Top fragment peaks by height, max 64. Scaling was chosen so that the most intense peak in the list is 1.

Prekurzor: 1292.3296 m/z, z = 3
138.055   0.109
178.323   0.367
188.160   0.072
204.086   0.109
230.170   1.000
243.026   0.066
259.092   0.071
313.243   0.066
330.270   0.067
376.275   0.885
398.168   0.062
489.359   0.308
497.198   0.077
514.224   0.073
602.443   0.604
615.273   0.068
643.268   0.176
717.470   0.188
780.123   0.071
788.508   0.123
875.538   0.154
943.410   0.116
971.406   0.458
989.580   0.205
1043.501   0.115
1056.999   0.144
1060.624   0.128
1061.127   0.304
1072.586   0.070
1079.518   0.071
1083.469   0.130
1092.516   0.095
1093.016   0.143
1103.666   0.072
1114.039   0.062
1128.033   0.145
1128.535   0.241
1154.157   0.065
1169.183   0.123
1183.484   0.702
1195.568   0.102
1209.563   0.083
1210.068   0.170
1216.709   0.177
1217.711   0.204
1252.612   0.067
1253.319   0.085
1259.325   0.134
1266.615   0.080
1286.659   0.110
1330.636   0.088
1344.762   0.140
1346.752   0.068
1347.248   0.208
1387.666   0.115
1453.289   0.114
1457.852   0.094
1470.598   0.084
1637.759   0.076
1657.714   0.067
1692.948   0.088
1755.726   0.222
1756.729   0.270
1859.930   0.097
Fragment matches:
376.28 y1
489.36 y2
602.44 y3
717.47 y4
788.51 y5
875.54 y6
989.58 y7
1216.71 y9
1344.76 y10
1457.85 y11
1057.00 b16^2
1092.52 b17^2
1128.03 b18^2
1209.56 b19^2
1286.66 p-17^3
230.17 whole tag
1093.02 b17^2 13C
1128.54 b18^2 13C
1210.07 b19^2 13C
1217.71 y9 13C
Match: [TMT6plex]-QREEQAEPDGTEVADK[Succinyl]AAYLQNLNSADLLK[TMT6plex] - unlikely

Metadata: The biological source of the sample is Mus musculus. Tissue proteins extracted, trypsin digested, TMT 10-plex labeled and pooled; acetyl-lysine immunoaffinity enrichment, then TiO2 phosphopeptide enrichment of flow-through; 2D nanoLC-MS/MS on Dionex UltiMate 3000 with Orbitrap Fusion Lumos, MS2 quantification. Sample conditions: strain: C57BL/6J; material: quadriceps muscle; extract: TiO2 phosphopeptide enrichment (acetyl-lysine flow-through); sex: female; mixed groups: young, aged, aged + Corylin, pooled reference. Proteins were cut into peptides with trypsin. Data were collected on Orbitrap Fusion Lumos.